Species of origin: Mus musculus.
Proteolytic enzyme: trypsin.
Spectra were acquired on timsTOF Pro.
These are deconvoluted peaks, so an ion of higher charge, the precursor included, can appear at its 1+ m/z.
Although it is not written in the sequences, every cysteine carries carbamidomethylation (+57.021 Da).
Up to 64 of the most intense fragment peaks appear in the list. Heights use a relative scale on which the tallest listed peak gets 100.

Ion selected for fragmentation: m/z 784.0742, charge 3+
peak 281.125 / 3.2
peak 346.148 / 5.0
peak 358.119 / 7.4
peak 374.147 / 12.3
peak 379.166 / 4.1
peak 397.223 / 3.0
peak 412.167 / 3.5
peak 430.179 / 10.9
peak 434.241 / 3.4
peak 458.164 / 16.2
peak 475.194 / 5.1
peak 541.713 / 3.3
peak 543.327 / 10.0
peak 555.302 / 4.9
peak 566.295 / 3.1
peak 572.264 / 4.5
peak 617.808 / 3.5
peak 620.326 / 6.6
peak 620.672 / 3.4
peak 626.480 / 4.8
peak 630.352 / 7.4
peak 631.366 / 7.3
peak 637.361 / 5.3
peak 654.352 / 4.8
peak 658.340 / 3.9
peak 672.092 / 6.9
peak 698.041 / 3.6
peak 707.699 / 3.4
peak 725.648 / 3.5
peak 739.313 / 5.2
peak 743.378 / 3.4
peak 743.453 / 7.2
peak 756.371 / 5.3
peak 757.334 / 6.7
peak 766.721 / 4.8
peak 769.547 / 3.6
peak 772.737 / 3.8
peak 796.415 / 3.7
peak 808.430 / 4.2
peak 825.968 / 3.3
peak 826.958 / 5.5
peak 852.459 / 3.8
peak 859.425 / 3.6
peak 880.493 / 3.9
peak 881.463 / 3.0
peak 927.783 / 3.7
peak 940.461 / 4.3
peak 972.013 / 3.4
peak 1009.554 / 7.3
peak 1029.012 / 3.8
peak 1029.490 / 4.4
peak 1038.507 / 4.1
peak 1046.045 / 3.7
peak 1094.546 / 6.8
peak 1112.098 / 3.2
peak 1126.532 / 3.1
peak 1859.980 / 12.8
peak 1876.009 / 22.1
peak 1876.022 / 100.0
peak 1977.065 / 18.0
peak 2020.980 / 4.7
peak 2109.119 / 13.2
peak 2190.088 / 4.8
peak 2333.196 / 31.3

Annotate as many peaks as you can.
m/z 346.148: a3
m/z 374.147: b3
m/z 397.223: internal PWI
m/z 458.164: b4-17
m/z 475.194: b4
m/z 543.327: y4
m/z 620.326: y10^2+
m/z 630.352: y5
m/z 637.361: internal PQGLQI
m/z 739.313: b7-18
m/z 743.453: y6
m/z 757.334: b7
m/z 825.968: y14^2+
m/z 880.493: y7
m/z 881.463: y15-17^2+
m/z 1009.554: y8
m/z 1046.045: y18-17^2+
m/z 1094.546: b10-17
m/z 1876.009: y16
m/z 1977.065: y17

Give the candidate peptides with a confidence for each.
QNMTPQGLQIMVEHLSPWIK
Posterior probability: 99%

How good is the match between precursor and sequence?
We calculate m/z 784.0731, so the error is +1.5 ppm.